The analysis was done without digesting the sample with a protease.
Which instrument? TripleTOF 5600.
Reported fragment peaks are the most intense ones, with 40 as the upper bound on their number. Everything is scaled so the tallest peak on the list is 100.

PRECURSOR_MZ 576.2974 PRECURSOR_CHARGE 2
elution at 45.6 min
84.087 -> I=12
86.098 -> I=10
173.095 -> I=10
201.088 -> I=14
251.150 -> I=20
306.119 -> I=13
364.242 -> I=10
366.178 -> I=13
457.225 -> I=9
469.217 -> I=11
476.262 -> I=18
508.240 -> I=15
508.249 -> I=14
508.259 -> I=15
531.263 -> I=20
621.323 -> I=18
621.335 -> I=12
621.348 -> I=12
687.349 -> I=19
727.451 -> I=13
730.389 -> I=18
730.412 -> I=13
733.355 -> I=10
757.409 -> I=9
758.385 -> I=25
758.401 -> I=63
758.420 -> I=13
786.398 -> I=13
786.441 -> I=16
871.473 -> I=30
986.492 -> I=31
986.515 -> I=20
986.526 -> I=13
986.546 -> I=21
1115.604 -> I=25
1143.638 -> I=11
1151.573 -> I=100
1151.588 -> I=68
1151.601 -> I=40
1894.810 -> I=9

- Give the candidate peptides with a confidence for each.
  AEGHIIHIDF (99%)

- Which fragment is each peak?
  86.098 = imm. L/I; 173.095 = a2; 201.088 = b2; 366.178 = int HID; 476.262 = y8^2+; 508.249 = b5; 531.263 = y4; 621.335 = b6; 758.401 = b7; 871.473 = b8; 986.515 = b9; 1151.588 = precursor

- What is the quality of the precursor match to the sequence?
  The mass error is +2.7 ppm, as the calculated m/z is 576.2958.

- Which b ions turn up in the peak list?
  b2, b5, b6, b7, b8 and b9.

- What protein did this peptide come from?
  Phosphatidylinositol 4-kinase beta (PI4KB, Q9UBF8), residues 681 to 690.